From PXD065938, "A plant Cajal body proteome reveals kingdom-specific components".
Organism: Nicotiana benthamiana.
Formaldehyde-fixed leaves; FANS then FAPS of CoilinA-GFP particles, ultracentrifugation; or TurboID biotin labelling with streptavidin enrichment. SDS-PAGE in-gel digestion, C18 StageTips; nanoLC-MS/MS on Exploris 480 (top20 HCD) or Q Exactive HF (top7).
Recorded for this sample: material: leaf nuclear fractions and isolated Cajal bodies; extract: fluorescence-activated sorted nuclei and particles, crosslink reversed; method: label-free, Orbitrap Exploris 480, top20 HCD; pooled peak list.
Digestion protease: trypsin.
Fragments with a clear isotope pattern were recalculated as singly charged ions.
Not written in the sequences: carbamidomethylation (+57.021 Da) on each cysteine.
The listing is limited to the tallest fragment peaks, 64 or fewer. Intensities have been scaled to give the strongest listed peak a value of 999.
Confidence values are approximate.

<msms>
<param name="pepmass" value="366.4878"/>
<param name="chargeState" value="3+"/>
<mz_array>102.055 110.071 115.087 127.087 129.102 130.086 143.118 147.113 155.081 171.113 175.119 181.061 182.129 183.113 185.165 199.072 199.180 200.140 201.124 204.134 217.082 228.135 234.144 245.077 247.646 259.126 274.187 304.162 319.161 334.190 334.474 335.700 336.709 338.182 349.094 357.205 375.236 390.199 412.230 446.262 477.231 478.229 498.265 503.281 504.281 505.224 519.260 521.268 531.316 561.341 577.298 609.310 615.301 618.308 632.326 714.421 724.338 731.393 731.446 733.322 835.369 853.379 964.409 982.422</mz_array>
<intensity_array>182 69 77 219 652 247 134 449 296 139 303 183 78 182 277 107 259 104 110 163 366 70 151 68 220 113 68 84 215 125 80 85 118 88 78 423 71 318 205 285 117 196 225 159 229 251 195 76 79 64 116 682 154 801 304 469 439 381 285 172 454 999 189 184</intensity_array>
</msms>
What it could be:
1. DEEDDRYR: confident
Molecular formula: C43H64N14O20
Theoretical neutral mass: 1096.4421 Da
Error: -0.5 ppm
Matched intensity: 28%
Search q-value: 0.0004
Measured neutral mass: 1096.442 Da
Ion assignments: imm E = 102.055 | y1 = 175.119 | a2 = 217.082 | b2 = 245.077 | y3++ = 247.646 | y2 = 338.182 | y4 = 609.310 | y5 = 724.338 | y6-H2O = 835.369 | y6 = 853.379 | y7-H2O = 964.409 | y7 = 982.422